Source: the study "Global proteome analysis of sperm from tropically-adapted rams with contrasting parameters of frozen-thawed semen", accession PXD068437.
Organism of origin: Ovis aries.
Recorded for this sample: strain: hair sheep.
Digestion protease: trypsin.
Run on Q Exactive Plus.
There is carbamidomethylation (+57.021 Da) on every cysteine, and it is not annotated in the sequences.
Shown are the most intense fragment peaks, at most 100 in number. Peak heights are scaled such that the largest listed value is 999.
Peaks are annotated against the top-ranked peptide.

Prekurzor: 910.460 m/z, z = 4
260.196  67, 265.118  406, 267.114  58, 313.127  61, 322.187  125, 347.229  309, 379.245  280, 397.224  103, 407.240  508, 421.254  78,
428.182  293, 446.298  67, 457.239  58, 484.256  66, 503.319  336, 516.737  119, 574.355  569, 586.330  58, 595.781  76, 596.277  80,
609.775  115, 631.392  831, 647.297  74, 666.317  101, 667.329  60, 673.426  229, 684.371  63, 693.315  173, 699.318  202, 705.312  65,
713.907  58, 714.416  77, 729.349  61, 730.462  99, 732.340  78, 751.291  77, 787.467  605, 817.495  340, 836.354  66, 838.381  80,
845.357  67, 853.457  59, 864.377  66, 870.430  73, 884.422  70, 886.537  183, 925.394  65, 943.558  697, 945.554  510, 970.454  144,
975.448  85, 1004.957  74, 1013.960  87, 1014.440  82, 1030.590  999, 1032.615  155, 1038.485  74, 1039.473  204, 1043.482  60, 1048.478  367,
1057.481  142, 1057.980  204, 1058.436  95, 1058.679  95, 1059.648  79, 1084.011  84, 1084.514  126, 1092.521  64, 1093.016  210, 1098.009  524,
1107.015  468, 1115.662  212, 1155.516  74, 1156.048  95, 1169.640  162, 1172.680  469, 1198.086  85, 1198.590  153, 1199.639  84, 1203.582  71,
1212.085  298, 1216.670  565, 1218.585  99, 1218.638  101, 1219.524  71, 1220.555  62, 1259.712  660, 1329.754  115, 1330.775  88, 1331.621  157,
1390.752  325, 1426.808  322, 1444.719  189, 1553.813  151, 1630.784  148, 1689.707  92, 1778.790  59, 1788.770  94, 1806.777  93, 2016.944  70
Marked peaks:
260.196,y2
347.229,y3
379.245,a4
397.224,internal PLW
407.240,b4
446.298,y4
484.256,internal PLWS
503.319,y5
516.737,b10^2+
574.355,y6
609.775,b11^2+
647.297,b18^3+
666.317,b12^2+
673.426,y7
713.907,y14^2+
787.467,y8
838.381,b8
884.422,b16^2+
886.537,y9
943.558,y10
970.454,b18^2+
975.448,b9
1004.957,b19-H2O^2+
1013.960,b19^2+
1030.590,y11
1048.478,b20-H2O^2+
1057.481,b20^2+
1057.980,b20^2+ iso1
1098.009,b21-H2O^2+
1107.015,b21^2+
1199.639,y12-NH3
1212.085,b23^2+
1216.670,y12
1329.754,y13
1331.621,b12
1426.808,y14
1444.719,b13
1630.784,b15
Peptide: LGVHPSSCHGWIIGEHGDSSVPLWSGVNVAGVSLK
Certainty: 0.99
Close rivals: n/a
PTMs: only the fixed ones
Calculated monoisotopic mass: 3637.8100 Da
Intensity explained: 52%
Backbone bonds with an ion: 25 of 34
Source protein: Lactate dehydrogenase C (LDHC, A0AC11EIN3)
Protein positions: 178-212
Observed mass: 3637.811 Da
Residues whose order the peaks leave open: L1-H4, P5-C8, G14-E15, G17-D18, L34-K35